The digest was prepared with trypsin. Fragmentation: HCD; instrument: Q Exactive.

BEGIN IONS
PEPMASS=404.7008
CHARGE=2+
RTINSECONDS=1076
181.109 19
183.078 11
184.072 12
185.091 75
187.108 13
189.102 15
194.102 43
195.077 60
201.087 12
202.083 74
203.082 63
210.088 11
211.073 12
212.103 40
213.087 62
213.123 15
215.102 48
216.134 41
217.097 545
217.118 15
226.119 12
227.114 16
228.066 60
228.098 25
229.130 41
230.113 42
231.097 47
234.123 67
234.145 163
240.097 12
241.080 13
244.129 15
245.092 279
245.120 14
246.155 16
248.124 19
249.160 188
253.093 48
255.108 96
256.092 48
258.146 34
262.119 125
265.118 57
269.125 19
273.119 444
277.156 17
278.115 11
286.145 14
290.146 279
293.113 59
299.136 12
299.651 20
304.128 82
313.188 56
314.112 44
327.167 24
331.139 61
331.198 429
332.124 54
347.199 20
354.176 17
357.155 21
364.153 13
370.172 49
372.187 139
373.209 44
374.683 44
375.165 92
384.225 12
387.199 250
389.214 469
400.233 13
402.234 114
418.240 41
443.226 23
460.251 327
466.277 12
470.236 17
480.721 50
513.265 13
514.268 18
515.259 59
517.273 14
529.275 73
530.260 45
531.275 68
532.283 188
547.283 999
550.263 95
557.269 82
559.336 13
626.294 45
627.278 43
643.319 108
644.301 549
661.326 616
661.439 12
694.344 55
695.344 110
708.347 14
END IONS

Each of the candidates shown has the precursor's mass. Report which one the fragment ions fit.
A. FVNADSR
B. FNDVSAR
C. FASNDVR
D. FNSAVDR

Final answer: D, FNSAVDR. How many b and y ions does each candidate match? 1 for A, 4 for B, 2 for C and 6 for D.

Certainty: very high
Fragment assignments:
184.07: internal NS-H2O
187.11: internal VD-CO
202.08: internal NS
215.10: internal VD
234.12: a2
245.09: b2-NH3
258.15: internal SAV
262.12: b2
273.12: y2-NH3
290.15: y2
331.14: b3-H2O
332.12: b3-NH3
372.19: y3-NH3
389.21: y3
443.23: y4-NH3
460.25: y4
529.28: y5-H2O
530.26: y5-NH3
547.28: y5
643.32: y6-H2O
644.30: y6-NH3
661.33: y6
Likely also present: IYEAPSK (2+, m/z 404.22): y2 234.15, b2 277.16, y3 331.20, y4 402.23, y5 531.28, y6 694.34